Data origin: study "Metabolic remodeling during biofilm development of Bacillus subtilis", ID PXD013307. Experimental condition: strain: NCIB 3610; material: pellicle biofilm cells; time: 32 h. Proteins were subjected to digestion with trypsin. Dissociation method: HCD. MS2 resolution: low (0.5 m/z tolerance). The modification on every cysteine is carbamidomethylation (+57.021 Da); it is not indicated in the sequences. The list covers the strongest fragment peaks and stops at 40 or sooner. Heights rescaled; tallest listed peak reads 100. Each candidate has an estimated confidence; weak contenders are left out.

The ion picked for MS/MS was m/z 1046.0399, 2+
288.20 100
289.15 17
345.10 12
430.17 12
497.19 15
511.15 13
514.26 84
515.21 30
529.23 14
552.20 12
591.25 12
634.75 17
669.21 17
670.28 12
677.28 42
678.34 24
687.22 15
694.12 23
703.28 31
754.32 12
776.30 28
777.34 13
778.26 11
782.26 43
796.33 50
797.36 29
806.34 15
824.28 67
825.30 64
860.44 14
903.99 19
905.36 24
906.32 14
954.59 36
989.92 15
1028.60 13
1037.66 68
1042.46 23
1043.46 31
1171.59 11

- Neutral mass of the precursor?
  Using (m/z − 1.00728) × 2, the mass is 2090.065 Da.

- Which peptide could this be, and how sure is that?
  LATSGVSAHPQHEVYPEIR - very strong

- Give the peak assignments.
  288.20 -> y2 | 514.26 -> y4 | 677.28 -> y5 | 776.30 -> y6 | 905.36 -> y7 | 1042.46 -> y8 | 634.75 -> y10++ | 703.28 -> y11++ | 782.26 -> y13++ | 989.92 -> y18++ | 430.17 -> b5 | 529.23 -> b6 | 687.22 -> b8 | 824.28 -> b9 | 497.19 -> y4-NH3 | 511.15 -> b6-H2O | 669.21 -> b8-H2O | 806.34 -> b9-H2O | 345.10 -> a4 | 515.21 -> y4 M+1 | 678.34 -> y5 M+1 | 777.34 -> y6 M+1 | 906.32 -> y7 M+1

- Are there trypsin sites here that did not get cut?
  No missed sites.

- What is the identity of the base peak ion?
  The signal at m/z 288.20 is annotated y2: the last 2 residues (IR), charge 1+.